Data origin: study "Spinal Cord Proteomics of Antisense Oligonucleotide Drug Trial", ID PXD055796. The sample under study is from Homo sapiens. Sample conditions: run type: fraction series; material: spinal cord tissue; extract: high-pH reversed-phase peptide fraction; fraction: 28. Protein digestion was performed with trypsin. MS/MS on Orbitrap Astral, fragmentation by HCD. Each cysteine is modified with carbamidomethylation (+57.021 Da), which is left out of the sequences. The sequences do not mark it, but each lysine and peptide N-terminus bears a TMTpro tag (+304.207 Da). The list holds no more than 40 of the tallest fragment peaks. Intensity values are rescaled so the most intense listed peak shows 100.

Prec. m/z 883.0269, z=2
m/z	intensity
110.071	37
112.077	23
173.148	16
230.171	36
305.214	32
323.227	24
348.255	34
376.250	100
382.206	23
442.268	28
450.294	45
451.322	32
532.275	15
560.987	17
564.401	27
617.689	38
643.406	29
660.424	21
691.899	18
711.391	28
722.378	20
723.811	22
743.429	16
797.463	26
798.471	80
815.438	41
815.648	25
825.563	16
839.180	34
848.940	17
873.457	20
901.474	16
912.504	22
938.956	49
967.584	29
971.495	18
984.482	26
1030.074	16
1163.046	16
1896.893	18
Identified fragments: {"y1": 451.322, "y4": 798.471, "y5": 912.504, "b1": 376.250, "b4": 643.406, "b7": 967.584, "a1": 348.255, "int(GPLN)": 382.206, "whole tag": 305.214}
Ranking:
1. APLGPLNPSYK | 99%
Molecular formula: C70[13C]14H135N15[15N]4O21
Calculated monoisotopic mass: 1764.0431 Da
Precursor error: -2.2 ppm
Matched intensity: 33%
Bond coverage: 5 of 10
Protein match: MAP7 domain-containing protein 2 (MAP7D2, Q96T17)
Location: 207-217